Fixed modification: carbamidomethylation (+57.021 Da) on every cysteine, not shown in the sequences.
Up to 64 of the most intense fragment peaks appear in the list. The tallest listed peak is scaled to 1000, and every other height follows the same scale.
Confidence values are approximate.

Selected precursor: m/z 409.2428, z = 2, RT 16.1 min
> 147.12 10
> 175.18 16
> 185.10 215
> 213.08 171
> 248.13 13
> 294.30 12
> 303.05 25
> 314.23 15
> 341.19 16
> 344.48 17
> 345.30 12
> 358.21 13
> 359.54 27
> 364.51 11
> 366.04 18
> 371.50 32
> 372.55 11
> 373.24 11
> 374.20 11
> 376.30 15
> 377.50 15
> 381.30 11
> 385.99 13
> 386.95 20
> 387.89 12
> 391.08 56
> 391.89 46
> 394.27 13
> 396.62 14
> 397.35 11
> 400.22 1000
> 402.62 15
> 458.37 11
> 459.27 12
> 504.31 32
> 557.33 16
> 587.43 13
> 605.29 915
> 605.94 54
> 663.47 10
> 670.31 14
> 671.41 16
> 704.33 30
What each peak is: 504.31: y4 | 605.29: y5 +T | 303.05: y5++ | 704.33: y6 +V | 213.08: b2 +LV | 185.10: a2 | 400.22: p-H2O++
Rank 1: LVTQQTK
Assignment confidence: 0.99
PTMs: none
Formula: C35H64N10O12
Theoretical neutral mass: 816.4705 Da
Protein's organism: Staphylococcus aureus
Measured neutral mass: 816.471 Da

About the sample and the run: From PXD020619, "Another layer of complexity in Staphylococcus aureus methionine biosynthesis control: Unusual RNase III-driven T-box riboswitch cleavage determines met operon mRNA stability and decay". Species sampled: Staphylococcus aureus subsp. aureus str. Newman. Protease: trypsin. Precursors were fragmented using CID. Low-resolution MS/MS; allow 0.5 m/z on fragment masses.